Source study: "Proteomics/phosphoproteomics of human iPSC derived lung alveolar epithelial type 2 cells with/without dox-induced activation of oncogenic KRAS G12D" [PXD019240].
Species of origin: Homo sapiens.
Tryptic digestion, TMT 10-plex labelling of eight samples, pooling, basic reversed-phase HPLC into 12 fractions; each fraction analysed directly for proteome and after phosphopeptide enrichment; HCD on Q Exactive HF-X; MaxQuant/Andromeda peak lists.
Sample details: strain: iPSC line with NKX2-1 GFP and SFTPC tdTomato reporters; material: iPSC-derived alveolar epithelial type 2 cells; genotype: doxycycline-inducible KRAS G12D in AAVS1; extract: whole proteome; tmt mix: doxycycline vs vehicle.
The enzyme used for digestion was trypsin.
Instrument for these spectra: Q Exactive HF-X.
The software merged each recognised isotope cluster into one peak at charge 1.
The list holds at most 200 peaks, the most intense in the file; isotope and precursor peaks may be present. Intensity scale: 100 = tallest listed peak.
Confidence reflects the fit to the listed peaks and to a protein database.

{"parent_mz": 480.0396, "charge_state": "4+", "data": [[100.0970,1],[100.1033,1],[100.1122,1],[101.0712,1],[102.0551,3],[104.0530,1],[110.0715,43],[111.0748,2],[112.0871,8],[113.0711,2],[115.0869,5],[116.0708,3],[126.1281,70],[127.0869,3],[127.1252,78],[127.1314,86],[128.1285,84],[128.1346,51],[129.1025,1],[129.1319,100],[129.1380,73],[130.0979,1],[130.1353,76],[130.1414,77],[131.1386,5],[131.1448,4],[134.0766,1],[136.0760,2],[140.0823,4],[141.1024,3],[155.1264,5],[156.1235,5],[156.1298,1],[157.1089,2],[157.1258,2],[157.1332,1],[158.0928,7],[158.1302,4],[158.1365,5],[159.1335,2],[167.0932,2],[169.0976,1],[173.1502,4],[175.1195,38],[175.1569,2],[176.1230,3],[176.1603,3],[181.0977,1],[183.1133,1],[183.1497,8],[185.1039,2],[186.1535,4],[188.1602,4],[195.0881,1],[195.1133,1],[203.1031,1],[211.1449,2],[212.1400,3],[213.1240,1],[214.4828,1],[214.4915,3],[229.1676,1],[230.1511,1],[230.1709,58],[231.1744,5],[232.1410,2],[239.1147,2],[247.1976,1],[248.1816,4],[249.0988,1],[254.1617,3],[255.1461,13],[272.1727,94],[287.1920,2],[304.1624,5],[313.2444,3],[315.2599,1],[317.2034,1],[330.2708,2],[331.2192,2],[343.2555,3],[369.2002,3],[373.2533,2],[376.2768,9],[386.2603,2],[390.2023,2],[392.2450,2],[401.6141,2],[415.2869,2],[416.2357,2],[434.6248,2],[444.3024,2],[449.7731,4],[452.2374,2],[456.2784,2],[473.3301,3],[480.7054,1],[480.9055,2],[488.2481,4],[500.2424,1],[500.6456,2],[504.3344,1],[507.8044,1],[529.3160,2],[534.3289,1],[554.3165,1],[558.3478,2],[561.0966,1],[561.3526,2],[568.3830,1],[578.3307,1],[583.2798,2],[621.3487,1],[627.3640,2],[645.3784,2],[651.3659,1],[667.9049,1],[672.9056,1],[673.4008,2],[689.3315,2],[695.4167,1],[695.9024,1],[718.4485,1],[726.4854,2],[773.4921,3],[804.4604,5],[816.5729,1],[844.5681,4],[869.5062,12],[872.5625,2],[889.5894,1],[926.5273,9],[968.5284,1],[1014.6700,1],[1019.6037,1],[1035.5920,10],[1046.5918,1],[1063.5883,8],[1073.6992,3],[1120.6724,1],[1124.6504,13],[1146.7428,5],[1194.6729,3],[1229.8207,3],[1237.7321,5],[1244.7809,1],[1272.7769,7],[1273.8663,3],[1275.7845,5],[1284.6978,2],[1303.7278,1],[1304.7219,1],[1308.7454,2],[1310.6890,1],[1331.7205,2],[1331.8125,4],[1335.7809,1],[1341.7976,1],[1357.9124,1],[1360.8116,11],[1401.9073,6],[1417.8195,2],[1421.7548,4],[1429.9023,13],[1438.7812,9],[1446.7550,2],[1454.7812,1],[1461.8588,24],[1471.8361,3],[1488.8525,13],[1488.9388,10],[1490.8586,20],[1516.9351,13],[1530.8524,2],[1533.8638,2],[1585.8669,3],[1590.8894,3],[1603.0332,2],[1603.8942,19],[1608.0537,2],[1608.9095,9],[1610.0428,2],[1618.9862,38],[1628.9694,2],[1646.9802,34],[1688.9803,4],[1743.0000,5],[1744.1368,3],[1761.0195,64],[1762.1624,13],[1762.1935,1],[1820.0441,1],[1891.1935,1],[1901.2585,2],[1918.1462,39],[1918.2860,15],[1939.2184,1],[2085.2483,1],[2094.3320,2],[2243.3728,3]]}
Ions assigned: 175.1195 y1 +R; 272.1727 y2 +P; 488.2481 y4 +SE; 287.1920 b1 +(tmt)-G; 416.2357 b2 +E; 773.4921 b3 +K(tmt); 872.5625 b4 +V; 1229.8207 b5 +K(tmt); 1429.9023 b7 +AE; 1516.9351 b8 +S; 157.1089 y1-18; 158.0928 y1-17; 254.1617 y2-18; 255.1461 y2-17; 844.5681 a4; 1401.9073 a7; 1488.9388 a8; 558.3478 int(K(tmt)AE); 645.3784 int(K(tmt)AES); 102.0551 Imm-E; 112.0871 Imm-R-17; 230.1709 cleaved tag; 126.1281 reporter ion; 127.1252 reporter ion; 127.1314 reporter ion; 128.1285 reporter ion; 128.1346 reporter ion; 129.1319 reporter ion; 129.1380 reporter ion; 130.1353 reporter ion; 130.1414 reporter ion; 131.1386 reporter ion; 131.1448 reporter ion; 176.1230 y1 M+1; 231.1744 cleaved tag M+1
Peptide call: (tmt)-GEK(tmt)VK(tmt)AESEPR
Confidence: very high
Modifications: a TMT 6/10/11-plex tag on the N-terminus, a TMT 6/10/11-plex tag on K3 and a TMT 6/10/11-plex tag on K5
Formula: C75[13C]12H148N19[15N]3O25
Error: -0.3 ppm
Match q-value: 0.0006
Source protein: Protein ENL (MLLT1, Q03111)
Position in protein: 338-348
Taxon: Homo sapiens
Residues whose order the peaks leave open: A6-E7